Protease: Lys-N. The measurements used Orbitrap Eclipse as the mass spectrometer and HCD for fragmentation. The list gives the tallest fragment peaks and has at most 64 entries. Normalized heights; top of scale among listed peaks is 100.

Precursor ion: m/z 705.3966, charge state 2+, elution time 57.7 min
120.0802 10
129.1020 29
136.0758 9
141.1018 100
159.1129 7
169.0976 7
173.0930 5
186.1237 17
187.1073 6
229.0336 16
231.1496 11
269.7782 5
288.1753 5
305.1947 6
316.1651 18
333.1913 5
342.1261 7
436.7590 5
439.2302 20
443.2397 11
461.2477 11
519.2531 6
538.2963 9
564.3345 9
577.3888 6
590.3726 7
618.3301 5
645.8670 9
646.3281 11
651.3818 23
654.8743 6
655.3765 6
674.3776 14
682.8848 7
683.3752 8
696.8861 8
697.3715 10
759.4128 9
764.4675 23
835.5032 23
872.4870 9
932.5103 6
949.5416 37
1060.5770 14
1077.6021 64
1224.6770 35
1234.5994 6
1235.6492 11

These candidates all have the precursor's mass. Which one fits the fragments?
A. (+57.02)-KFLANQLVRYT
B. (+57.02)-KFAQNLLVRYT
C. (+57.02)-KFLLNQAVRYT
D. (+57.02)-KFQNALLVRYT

Candidate D. b and y ions matched: 12 for A, 14 for B, 10 for C and 17 for D.

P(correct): 0.85
Matched peaks: immonium F (120.0802), immonium Y (136.0758), b1 (186.1237), a2 (305.1947), b2-NH3 (316.1651), b2 (333.1913), b7(2+) (436.7590), y3 (439.2302), b3-H2O (443.2397), b3 (461.2477), y4 (538.2963), b9(2+) (564.3345), a5 (618.3301), b10(2+) (645.8670), b5 (646.3281), y5 (651.3818), p-NH3(2+) (696.8861), b6 (759.4128), y6 (764.4675), y7 (835.5032), b7 (872.4870), y8-NH3 (932.5103), y8 (949.5416), y9-NH3 (1060.5770), y9 (1077.6021), y10 (1224.6770)